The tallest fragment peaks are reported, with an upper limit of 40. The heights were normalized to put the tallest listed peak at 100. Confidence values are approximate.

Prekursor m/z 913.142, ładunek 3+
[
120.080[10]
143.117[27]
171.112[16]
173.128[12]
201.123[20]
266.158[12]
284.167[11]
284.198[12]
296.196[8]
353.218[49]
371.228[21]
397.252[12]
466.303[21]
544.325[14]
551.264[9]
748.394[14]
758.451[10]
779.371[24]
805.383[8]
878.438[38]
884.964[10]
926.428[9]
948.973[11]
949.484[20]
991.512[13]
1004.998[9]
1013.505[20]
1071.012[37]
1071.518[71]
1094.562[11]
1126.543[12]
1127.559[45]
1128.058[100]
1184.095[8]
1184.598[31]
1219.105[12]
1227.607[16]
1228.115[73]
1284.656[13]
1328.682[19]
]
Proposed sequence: GIISILDEEC[+57.0215]LR[+10.0083]PGEATDLTFLEK[+8.0142] (0.99)
Calculated mass: 2736.4011 Da | Matched intensity: 67% | Source protein: Unconventional myosin-Ic (MYO1C, O00159) | Protein positions: 489-512 | Organism: Homo sapiens | Neutral mass: 2736.404 Da
Fragment assignments: {"immonium F": 120.080, "a2": 143.117, "b2": 171.112, "internal IS-CO": 173.128, "internal IS": 201.123, "y2-H2O": 266.158, "y2": 284.167, "b3": 284.198, "b4-H2O": 353.218, "b4": 371.228, "y3": 397.252, "b5-H2O": 466.303, "y4": 544.325, "y6": 758.451, "y16²⁺": 948.973, "y17-NH3²⁺": 1004.998, "y17²⁺": 1013.505, "y18²⁺": 1071.012, "y18²⁺ 13C": 1071.518, "y19²⁺": 1127.559, "y19²⁺ 13C": 1128.058, "y20²⁺": 1184.095, "b22-NH3²⁺": 1219.105, "b22²⁺": 1227.607, "y12": 1328.682}

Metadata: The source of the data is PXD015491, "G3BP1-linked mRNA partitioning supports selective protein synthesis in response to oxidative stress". This one is from Homo sapiens. Sample details: strain: PC-3; material: cells; extract: streptavidin pull-down of APEX-biotinylated proteins; silac mix: light empty-vector APEX control and heavy APEX-G3BP1. Proteins were subjected to digestion with trypsin. Instrument: Orbitrap Fusion Lumos (fragmentation by HCD).